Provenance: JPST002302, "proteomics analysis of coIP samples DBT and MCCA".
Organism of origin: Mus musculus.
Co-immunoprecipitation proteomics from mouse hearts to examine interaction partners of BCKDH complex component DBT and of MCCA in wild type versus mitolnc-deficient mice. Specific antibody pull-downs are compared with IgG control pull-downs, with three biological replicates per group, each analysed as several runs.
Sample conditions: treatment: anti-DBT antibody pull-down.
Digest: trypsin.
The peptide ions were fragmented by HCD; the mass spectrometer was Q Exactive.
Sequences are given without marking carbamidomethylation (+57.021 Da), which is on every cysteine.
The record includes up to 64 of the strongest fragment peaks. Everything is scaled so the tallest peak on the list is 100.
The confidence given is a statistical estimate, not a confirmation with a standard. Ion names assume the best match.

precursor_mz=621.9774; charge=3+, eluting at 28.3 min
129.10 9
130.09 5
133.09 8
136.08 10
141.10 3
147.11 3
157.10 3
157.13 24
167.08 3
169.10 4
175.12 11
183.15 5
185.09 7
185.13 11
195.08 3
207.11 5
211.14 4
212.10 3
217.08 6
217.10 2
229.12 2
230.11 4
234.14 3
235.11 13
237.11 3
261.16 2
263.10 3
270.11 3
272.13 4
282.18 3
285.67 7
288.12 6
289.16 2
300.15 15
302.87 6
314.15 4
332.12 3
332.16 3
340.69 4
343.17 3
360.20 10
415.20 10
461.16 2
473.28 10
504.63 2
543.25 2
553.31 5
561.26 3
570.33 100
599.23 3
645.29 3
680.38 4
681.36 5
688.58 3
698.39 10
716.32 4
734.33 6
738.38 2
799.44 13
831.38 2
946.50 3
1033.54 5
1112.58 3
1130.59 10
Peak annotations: 175.12 y1, 289.16 y2, 360.20 y3, 473.28 y4, 570.33 y5, 285.67 y5(2+), 698.39 y6, 799.44 y7, 946.50 y8, 1033.54 y9, 1130.59 y10, 185.13 b2, 300.15 b3, 734.33 b7, 831.38 b8, 272.13 y2-17, 343.17 y3-17, 553.31 y5-17, 681.36 y6-17, 1112.58 y10-18, 645.29 b6-18, 716.32 b7-18, 157.13 a2, 141.10 int(AP-28), 157.10 int(PS-28), 167.08 int(PS-18), 169.10 int(AP), 183.15 int(PL-28), 185.09 int(PS), 207.11 int(FS-28), 211.14 int(PL), 212.10 int(TQ-18), 217.08 int(SE), 217.10 int(FS-18), 229.12 int(LD), 230.11 int(TQ), 235.11 int(FS), 263.10 int(DF), 270.11 int(SEA-18), 282.18 int(PLA), 288.12 int(SEA), 314.15 int(PSF-18), 332.16 int(PSF), 561.26 int(PSFTQ)
Hits:
#1 ALDFSEAPSFTQPLANR | 99%
Theoretical neutral mass: 1862.9163 Da
Error: -3.2 ppm
Backbone bonds with an ion: 12 of 16
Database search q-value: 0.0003
Species: Mus musculus
Precursor neutral mass: 1862.910 Da
Residues the ladder does not order: A1-L2, F4-A7